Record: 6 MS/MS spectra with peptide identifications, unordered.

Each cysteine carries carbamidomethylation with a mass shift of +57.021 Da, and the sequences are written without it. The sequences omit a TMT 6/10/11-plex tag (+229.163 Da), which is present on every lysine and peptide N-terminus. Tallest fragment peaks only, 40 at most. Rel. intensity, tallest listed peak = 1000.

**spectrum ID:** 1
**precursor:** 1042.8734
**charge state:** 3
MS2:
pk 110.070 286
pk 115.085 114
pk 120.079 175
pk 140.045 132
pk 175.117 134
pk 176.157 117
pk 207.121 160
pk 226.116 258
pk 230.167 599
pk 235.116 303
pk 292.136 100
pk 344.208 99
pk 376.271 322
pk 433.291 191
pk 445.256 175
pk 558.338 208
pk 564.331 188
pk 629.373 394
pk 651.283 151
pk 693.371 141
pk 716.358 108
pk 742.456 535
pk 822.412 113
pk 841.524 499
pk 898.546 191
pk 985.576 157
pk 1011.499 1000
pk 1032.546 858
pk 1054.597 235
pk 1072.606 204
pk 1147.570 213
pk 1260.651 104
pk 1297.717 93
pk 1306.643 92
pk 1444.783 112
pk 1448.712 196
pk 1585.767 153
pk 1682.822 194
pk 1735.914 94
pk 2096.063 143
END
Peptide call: NTIALVGSSPQFPHGMIDPIEEMGK
Probability: 99%
Molecular formula: C133[13C]8H226N32[15N]2O41S2; From protein: sphinganine-1-phosphate aldolase (NEMVEDRAFT_v1g159899, A7RKY4); Observed mass: 3125.598 Da
What each peak is:
110.070: immonium H
120.079: immonium F
207.121: internal PH-CO
226.116: internal PQ
230.167: tag ion
235.116: internal PH
292.136: internal PHG
344.208: b1
376.271: y1
433.291: y2
445.256: b2
558.338: b3
564.331: y3
629.373: b4
651.283: internal PHGMID
693.371: y4
742.456: b5
822.412: y5
841.524: b6
898.546: b7
985.576: b8
1032.546: y7
1054.597: b9-H2O
1072.606: b9
1147.570: y8
1260.651: y9
1297.717: b11
1444.783: b12
1448.712: y11
1585.767: y12
1682.822: y13
1735.914: b15

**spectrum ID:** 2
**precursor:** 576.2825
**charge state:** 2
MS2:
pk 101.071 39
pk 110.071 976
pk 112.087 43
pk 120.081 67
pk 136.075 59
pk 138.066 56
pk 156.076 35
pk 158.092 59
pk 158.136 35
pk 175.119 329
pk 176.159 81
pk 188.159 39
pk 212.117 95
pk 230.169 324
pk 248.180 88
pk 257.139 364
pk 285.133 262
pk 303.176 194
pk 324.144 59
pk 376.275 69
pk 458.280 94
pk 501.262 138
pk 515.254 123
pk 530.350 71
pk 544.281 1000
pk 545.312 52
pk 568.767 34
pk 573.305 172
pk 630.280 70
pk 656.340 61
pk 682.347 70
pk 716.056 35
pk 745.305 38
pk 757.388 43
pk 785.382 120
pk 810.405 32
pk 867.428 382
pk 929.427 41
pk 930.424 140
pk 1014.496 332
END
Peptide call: LDDM[+15.9949]EQR
Probability: 90%
Molecular formula: C43[13C]4H79N12[15N]O18S; From protein: Microtubule-actin cross-linking factor 1 (NEMVEDRAFT_v1g189121, A7SF35); Observed mass: 1150.550 Da
What each peak is:
101.071: immonium Q
112.087: immonium R-NH3
158.092: y1-NH3
175.119: y1
230.169: tag ion
303.176: y2
458.280: b2
515.254: y4-CH4SO
544.281: parent-CH4SO 2+
545.312: a3
573.305: b3
630.280: y5-CH4SO
785.382: b5-CH4SO

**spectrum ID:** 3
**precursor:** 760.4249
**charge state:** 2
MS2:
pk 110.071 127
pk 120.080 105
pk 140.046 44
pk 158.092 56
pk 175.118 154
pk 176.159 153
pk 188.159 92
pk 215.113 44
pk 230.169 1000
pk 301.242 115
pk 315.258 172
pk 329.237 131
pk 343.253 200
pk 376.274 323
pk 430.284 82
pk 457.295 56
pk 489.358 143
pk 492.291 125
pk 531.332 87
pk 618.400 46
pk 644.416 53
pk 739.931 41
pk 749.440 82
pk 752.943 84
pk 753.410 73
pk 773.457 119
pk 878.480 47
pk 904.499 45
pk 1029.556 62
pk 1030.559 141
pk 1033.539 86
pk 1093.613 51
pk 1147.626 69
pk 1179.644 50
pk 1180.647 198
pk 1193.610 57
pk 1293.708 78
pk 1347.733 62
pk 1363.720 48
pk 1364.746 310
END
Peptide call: VQQTVQDIFGR
Probability: 90%
Molecular formula: C64[13C]4H111N18[15N]O20; From protein: Stress-70 protein, mitochondrial (NEMVEDRAFT_v1g86017, A7RLN7); Observed mass: 1518.835 Da
What each peak is:
120.080: immonium F
158.092: y1-NH3
175.118: y1
215.113: y2-NH3
230.169: tag ion
301.242: a1
329.237: b1
457.295: b2
492.291: y4

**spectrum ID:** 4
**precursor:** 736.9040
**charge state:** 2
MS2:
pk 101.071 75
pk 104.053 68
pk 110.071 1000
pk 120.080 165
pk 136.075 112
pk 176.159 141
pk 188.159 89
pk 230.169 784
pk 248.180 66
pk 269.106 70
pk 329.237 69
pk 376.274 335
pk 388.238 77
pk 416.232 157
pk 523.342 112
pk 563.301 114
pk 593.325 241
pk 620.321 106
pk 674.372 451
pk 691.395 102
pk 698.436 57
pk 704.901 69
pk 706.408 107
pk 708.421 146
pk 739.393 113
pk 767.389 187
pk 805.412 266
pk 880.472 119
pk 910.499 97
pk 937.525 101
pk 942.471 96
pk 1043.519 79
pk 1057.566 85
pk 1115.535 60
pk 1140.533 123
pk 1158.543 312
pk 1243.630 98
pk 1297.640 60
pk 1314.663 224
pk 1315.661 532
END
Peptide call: GEFGFIGCK
Probability: 99%
Molecular formula: C62[13C]8H107N13[15N]2O17S; From protein: Fascin (NEMVEDRAFT_v1g182068, A7RUD3); Observed mass: 1471.793 Da
What each peak is:
120.080: immonium F
230.169: tag ion
376.274: y1
388.238: a2
416.232: b2
563.301: b3
593.325: y3
620.321: b4
706.408: y4
739.393: a5
767.389: b5
880.472: b6
910.499: y6
1057.566: y7

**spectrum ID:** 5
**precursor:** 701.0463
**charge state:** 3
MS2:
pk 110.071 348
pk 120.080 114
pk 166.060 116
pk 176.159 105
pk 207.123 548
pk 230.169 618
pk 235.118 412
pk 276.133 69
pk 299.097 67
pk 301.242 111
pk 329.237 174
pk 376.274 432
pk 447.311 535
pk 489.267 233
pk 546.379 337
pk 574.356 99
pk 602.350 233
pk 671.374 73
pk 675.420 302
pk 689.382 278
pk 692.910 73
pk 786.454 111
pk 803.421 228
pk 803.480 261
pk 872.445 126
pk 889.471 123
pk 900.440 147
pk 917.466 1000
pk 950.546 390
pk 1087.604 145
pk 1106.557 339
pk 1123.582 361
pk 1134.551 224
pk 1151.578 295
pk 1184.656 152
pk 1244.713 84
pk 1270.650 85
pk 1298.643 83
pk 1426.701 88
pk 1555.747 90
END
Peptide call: VCISNNPHFQEVAK
Probability: 99%
Molecular formula: C87[13C]8H151N23[15N]2O26S; From protein: ShKT domain-containing protein (NEMVEDRAFT_v1g208550, A7S8T6); Observed mass: 2100.117 Da
What each peak is:
110.071: immonium H
120.080: immonium F
207.123: internal PH-CO
230.169: tag ion
235.118: internal PH
276.133: internal FQ
301.242: a1
329.237: b1
376.274: y1
447.311: y2
489.267: b2
546.379: y3
574.356: a3
602.350: b3
671.374: b4-H2O
675.420: y4
689.382: b4
786.454: y5-NH3
803.421: b5
803.480: y5
889.471: a6
900.440: b6-NH3
917.466: b6
950.546: y6
1087.604: y7
1123.582: a8
1134.551: b8-NH3
1151.578: b8
1184.656: y8
1270.650: a9
1298.643: b9
1426.701: b10
1555.747: b11

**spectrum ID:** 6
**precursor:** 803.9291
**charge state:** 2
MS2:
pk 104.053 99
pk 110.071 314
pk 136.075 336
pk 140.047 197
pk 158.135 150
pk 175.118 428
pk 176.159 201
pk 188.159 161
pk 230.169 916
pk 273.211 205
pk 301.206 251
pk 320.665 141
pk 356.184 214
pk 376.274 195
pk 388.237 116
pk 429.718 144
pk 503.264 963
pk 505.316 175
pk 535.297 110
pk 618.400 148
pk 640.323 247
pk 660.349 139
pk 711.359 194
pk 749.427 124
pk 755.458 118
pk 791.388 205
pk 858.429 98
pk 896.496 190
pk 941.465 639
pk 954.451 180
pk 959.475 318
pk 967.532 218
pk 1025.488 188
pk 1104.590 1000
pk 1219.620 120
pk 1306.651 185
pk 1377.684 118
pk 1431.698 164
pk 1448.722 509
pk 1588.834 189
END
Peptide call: ASDHAFTIFGGVR
Probability: 99%
Molecular formula: C70[13C]4H112N19[15N]O20; From protein: Uncharacterized protein (NEMVEDRAFT_v1g207976, A7S7G8); Observed mass: 1605.844 Da
What each peak is:
110.071: immonium H
175.118: y1
230.169: tag ion
273.211: a1
301.206: b1
388.237: b2
429.718: b6 2+
503.264: b3
535.297: y5
640.323: b4
711.359: b5
749.427: y7
858.429: b6
896.496: y8
941.465: b7-H2O
959.475: b7
967.532: y9
1104.590: y10
1219.620: b9
1306.651: y12

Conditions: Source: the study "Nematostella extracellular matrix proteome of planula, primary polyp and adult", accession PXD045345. Sample from Nematostella vectensis. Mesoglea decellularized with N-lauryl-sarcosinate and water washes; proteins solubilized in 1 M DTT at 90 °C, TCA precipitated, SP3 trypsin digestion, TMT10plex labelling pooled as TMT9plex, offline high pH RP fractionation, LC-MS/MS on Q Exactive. Proteolysis: trypsin. Instrument: Q Exactive.